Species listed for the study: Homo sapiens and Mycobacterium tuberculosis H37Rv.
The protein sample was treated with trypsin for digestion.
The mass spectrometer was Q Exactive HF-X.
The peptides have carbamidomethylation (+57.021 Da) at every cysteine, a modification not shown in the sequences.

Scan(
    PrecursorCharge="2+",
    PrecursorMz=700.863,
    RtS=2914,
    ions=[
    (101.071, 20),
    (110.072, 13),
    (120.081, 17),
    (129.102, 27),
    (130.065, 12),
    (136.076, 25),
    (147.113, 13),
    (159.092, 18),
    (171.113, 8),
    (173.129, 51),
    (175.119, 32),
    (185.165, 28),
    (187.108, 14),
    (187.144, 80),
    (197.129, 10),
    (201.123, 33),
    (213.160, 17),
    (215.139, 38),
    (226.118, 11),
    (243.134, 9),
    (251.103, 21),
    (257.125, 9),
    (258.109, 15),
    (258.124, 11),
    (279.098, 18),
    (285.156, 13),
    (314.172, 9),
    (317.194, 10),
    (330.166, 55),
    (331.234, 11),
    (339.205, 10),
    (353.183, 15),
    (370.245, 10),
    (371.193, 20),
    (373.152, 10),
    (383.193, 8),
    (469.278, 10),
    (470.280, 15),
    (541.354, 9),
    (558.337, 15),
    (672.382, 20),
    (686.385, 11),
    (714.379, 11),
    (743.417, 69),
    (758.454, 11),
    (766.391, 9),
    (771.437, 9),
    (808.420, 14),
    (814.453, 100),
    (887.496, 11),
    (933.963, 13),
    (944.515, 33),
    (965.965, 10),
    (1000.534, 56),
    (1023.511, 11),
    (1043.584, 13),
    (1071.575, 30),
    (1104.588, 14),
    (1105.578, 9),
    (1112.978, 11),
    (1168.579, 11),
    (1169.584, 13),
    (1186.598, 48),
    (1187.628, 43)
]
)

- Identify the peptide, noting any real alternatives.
  * TLDAWAANLQAAR (high, 90%)

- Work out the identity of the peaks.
  101.071 = imm Q | 159.092 = imm W | 175.119 = y1 | 187.144 = a2 | 197.129 = b2-H2O | 215.139 = b2 | 257.125 = internal-AAN | 258.124 = internal-AW | 317.194 = y3 | 330.166 = b3 | 373.152 = internal-DAW | 383.193 = b4-H2O | 558.337 = y5 | 672.382 = y6 | 743.417 = y7 | 814.453 = y8 | 1000.534 = y9 | 1071.575 = y10 | 1168.579 = y11-H2O | 1169.584 = y11-H2O+i | 1186.598 = y11

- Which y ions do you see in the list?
  y1, y3, y5, y6, y7, y8, y9, y10 and y11.

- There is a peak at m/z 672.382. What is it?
  That's y6 at m/z 672.382, in other words the last 6 residues (NLQAAR), charge 1+.